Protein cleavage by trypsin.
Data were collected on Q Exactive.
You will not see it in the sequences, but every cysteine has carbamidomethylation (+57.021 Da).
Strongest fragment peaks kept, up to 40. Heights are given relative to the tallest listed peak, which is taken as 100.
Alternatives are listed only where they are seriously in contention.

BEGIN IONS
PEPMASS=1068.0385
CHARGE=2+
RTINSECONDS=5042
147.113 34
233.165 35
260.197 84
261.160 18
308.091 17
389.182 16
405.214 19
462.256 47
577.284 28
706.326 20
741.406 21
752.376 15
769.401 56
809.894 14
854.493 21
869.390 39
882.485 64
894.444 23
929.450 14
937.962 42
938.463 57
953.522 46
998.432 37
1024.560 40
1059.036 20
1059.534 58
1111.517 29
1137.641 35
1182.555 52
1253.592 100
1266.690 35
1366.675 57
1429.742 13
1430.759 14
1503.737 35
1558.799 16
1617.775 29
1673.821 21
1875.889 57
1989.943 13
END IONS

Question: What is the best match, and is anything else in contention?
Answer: FISGLNHLAALEYEDSDIK (prob. 99%)

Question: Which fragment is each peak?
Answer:
mz,ion
147.113,y(1)
233.165,a(2)
260.197,y(2)
261.160,b(2)
405.214,b(4)
462.256,y(4)
577.284,y(5)
706.326,y(6)
741.406,a(7)
752.376,y(13)++
769.401,b(7)
854.493,a(8)
869.390,y(7)
882.485,b(8)
894.444,y(16)++
937.962,y(17)++
938.463,y(17)++ iso1
953.522,b(9)
998.432,y(8)
1024.560,b(10)
1059.036,precursor-H2O++
1059.534,precursor-NH3++
1111.517,y(9)
1137.641,b(11)
1182.555,y(10)
1253.592,y(11)
1266.690,b(12)
1366.675,y(12)
1429.742,b(13)
1503.737,y(13)
1558.799,b(14)
1617.775,y(14)
1673.821,b(15)
1875.889,b(17)

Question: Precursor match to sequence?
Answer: The computed m/z is 1068.0364; the error is therefore +2.0 ppm.

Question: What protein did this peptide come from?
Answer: Putative vitellogenin-2 (A0A4D5RGL4, Ixodes scapularis), residues 319 to 337 (not unique: other genes encoding it, 2).